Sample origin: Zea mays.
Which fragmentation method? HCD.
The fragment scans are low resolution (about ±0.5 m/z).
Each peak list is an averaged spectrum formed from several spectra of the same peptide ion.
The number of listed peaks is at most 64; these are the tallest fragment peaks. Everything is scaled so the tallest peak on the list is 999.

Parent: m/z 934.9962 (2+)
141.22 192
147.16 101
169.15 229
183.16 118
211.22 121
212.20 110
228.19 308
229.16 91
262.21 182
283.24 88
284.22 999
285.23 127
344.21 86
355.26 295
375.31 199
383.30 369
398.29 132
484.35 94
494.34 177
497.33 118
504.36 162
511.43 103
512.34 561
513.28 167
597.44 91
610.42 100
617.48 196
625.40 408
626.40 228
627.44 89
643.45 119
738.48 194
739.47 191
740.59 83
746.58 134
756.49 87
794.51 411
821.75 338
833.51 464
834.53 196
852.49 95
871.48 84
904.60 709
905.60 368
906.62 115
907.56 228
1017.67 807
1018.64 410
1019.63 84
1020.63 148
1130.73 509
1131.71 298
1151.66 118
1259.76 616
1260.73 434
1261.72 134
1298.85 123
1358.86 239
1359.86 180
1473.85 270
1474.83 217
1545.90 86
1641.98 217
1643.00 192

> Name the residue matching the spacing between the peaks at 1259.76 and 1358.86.
The gap comes to 99.10. The residue that fits is valine (V), residue mass 99.07.

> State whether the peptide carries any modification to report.
No modifications to list.

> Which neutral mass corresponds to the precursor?
Result 1867.978 Da; calc: (m/z − 1.00728) × 2.

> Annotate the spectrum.
147.16: y1 +K
262.21: y2 +D
375.31: y3 +L
504.36: y4 +E
617.48: y5 +L
746.58: y6 +E
833.51: y7 +S
904.60: y8 +A
1017.67: y9 +I
1130.73: y10 +I
1259.76: y11 +E
1358.86: y12 +V
1473.85: y13 +D
1641.98: y15 +PA
821.75: y15++
228.19: b2 +IN
511.43: b5 +PAD
610.42: b6 +V
739.47: b7 +E
852.49: b8 +I
211.22: b2-NH3
494.34: b5-NH3
740.59: b7 isotope
905.60: y8 isotope
1018.64: y9 isotope
1131.71: y10 isotope
1260.73: y11 isotope
1359.86: y12 isotope
1474.83: y13 isotope
1643.00: y15 isotope

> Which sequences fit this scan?
INPADVEIIASELELDK [0.99]

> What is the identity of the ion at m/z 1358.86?
The peak at m/z 1358.86 belongs to y12, i.e. the last 12 residues (VEIIASELELDK), charge 1+.